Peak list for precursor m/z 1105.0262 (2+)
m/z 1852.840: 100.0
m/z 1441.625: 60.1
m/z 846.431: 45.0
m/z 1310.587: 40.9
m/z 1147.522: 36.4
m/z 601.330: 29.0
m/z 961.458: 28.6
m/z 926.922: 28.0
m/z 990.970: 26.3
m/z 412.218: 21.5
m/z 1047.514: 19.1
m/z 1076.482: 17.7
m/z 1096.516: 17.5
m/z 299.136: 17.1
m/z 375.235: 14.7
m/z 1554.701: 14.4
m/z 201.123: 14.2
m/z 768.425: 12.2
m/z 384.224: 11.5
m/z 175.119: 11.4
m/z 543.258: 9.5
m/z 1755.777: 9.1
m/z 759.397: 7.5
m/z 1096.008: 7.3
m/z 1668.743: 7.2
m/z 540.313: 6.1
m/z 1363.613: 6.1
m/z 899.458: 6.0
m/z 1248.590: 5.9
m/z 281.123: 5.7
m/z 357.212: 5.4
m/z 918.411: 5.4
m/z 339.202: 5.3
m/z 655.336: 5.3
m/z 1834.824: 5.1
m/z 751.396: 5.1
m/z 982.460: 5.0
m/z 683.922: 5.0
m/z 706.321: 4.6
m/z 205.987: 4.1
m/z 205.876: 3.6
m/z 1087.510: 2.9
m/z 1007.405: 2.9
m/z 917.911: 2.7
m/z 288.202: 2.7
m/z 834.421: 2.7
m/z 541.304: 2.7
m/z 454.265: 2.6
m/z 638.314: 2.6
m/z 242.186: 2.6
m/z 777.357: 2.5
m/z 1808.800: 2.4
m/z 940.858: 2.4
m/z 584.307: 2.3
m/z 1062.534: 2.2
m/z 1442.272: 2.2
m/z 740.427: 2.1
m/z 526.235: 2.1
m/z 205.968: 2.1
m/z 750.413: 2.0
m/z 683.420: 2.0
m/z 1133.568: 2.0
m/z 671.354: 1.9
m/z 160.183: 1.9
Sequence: DLKPSNIMYADDSGTPESLR
Confidence: 99%
Next best: n/a
Mods: none | Formula: C93H149N25O35S | Precursor mass error: +0.4 ppm | Backbone bonds with an ion: 17 of 19 | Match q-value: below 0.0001 | Protein: non-specific serine/threonine protein kinase (NEMVEDRAFT_v1g135493, A7SWM6) | Organism: Nematostella vectensis | Residues the ladder does not order: G14-T15, P16-E17
Marked peaks:
| m/z | ion |
|---|---|
| 1852.84 | y17 |
| 1441.63 | y13 |
| 846.43 | y8 |
| 1310.59 | y12 |
| 1147.52 | y11 |
| 601.33 | y5 |
| 961.46 | y9 |
| 926.92 | y17²⁺ |
| 990.97 | y18²⁺ |
| 412.22 | int PSNI |
| 1047.51 | y19²⁺ |
| 1076.48 | y10 |
| 1096.52 | precursor-NH3²⁺ |
| 299.14 | int PSN |
| 375.24 | y3 |
| 1554.70 | y14 |
| 201.12 | a2 |
| 768.43 | b7 |
| 175.12 | y1 |
| 543.26 | int PSNIM |
| 1755.78 | y16 |
| 759.40 | y7 |
| 1096.01 | precursor-H2O²⁺ |
| 1668.74 | y15 |
| 1363.61 | b12 |
| 899.46 | b8 |
| 1248.59 | b11 |
| 281.12 | int PSN-H2O |
| 357.21 | b3 |
| 918.41 | y17-NH3²⁺ |
| 339.20 | b3-H2O |
| 655.34 | b6 |
| 1834.82 | b17 |
| 751.40 | b7-NH3 |
| 982.46 | y18-NH3²⁺ |
| 706.32 | int PSNIMY |
| 917.91 | b17²⁺ |
| 288.20 | y2 |
| 541.30 | b5 |
| 454.27 | b4 |
| 638.31 | b6-NH3 |
| 242.19 | int LK |
| 584.31 | y5-NH3 |
| 1062.53 | b9 |
| 740.43 | a7 |
| 750.41 | b7-H2O |
| 1133.57 | b10 |

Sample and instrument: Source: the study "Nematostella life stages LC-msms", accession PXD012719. The origin of the sample is Nematostella vectensis. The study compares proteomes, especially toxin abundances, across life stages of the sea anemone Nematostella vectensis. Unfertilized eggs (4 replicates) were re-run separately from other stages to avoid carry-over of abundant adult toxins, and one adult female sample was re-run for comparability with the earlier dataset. Protein cleavage by trypsin. Spectra were acquired by HCD fragmentation; the instrument was Q Exactive.